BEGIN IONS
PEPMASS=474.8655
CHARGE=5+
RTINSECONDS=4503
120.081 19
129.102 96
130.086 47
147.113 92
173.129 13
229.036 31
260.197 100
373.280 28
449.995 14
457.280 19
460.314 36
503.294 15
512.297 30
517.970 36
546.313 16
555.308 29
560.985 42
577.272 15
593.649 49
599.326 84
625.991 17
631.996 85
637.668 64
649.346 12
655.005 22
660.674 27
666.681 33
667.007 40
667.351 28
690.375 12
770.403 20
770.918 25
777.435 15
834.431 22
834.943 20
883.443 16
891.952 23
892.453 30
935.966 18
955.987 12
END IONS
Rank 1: KQDELKRIARELAEDDSILK (90%)
Monoisotopic mass: 2369.2914 Da; Mass error: -0.1 ppm; Explained intensity: 50%; Backbone bonds with an ion: 7 of 19; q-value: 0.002
Peaks accounted for: b2-18^2 = 120.081 | y1-18 = 129.102 | y1-17 = 130.086 | y1 = 147.113 | y2 = 260.197 | y3 = 373.280 | y4 = 460.314 | b13^3 = 517.970 | b14^3 = 560.985 | b15^3 = 599.326 | b16^3 = 637.668 | b17^3 = 666.681

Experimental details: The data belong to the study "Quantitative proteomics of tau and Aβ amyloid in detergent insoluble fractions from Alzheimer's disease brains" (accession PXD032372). Organism(s): Homo sapiens. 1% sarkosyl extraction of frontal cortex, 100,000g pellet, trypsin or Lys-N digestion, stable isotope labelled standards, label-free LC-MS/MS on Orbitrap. Experimental condition: material: frontal cortex; clinical group: Alzheimer's disease. The protease used was Lys-N. Instrument: Orbitrap Eclipse; fragmentation: HCD.